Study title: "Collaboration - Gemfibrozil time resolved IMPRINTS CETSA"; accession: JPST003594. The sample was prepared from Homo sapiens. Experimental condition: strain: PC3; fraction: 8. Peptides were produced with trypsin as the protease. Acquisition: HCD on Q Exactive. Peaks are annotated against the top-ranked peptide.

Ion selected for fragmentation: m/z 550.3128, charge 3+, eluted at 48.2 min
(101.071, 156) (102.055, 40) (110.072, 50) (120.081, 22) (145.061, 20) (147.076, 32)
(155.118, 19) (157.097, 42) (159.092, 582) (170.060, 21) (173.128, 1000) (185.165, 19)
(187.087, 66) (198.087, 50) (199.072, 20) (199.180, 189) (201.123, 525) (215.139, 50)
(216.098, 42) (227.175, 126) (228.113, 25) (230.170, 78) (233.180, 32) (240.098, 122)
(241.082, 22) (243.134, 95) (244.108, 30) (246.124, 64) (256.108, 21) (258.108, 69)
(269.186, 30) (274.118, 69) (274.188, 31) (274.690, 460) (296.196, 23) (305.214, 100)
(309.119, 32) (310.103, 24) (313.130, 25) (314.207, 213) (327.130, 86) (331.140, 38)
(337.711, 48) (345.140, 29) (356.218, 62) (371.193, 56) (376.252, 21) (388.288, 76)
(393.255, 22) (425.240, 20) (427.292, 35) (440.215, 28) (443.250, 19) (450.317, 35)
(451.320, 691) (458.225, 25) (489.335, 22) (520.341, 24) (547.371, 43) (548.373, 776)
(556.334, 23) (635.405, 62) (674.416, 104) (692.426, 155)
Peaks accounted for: 173.128: a2, 548.373: y2, 451.320: y1, 159.092: Imm-W, 201.123: b2, 274.690: y2²⁺, 314.207: b3, 199.180: internal-II-CO, 101.071: Imm-Q, 692.426: y4, 227.175: internal-II, 240.098: internal-EQ-H2O, 674.416: y4-H2O, 305.214: intact tag, 243.134: internal-IE, 327.130: internal-EQS-H2O, 258.108: internal-EQ, 274.118: internal-SW, 246.124: internal-SW-CO, 635.405: y3, 356.218: internal-IIE, 371.193: internal-IEQ, 198.087: internal-QS-H2O, 215.139: internal-IE-CO, 337.711: y4-H2O²⁺, 216.098: internal-QS, 102.055: Imm-E, 331.140: internal-SWG, 427.292: b4, 244.108: internal-WG, 345.140: internal-EQS, 313.130: internal-SWG-H2O, 458.225: internal-IEQS, 296.196: b3-H2O, 556.334: b5, 256.108: internal-SW-H2O, 145.061: internal-GS
Peptide call: TVIIEQSWGSPK(tmtpro)
P(correct): 99%
Other possibilities: none close
Mods: a TMTpro tag on K12
Formula: C69[13C]7H122N16[15N]2O22
Share of listed intensity explained: 88%
Backbone bonds with an ion: 8 of 11
Protein: 60 kDa heat shock protein, mitochondrial (HSPD1, P10809)
Observed mass: 1647.917 Da